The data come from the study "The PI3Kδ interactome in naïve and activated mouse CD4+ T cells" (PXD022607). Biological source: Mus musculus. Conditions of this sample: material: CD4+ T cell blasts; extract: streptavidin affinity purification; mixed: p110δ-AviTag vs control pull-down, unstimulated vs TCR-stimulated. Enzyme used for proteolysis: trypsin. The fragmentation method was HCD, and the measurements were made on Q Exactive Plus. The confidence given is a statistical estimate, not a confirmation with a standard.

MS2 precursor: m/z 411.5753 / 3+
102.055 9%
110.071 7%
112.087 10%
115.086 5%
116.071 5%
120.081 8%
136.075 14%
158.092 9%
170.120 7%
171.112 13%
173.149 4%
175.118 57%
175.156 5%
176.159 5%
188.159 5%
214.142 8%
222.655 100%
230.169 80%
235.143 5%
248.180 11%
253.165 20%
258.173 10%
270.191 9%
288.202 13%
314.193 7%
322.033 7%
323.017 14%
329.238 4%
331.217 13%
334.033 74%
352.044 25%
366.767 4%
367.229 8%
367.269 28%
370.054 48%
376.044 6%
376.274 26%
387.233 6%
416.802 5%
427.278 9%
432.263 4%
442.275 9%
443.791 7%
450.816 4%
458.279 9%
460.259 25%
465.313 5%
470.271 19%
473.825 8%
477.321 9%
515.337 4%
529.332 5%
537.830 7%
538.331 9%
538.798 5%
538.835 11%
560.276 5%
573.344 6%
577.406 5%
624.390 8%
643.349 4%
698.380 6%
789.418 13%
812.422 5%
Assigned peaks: 175.12 = y1+ | 222.66 = y3++ | 387.23 = y6++ | 331.22 = b1+ | 460.26 = b2+ | 573.34 = b3+ | 789.42 = b5+ | 158.09 = y1-NH3+ | 314.19 = y2-NH3+ | 427.28 = y3-NH3+ | 214.14 = y3-NH3++ | 643.35 = y5-NH3+ | 432.26 = a2+ | 102.06 = E immonium | 112.09 = R-NH3 immonium | 230.17 = tag ion
Candidate: (+229.16)-TEITDLRR (very likely)
Modified residues: a TMT 6/10/11-plex tag on the N-terminus | Precursor mass error: -3.8 ppm | Backbone bonds with an ion: 5 of 7 | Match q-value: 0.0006 | Protein's organism: Mus musculus | Order taken from the database: T4-D5, L6-R7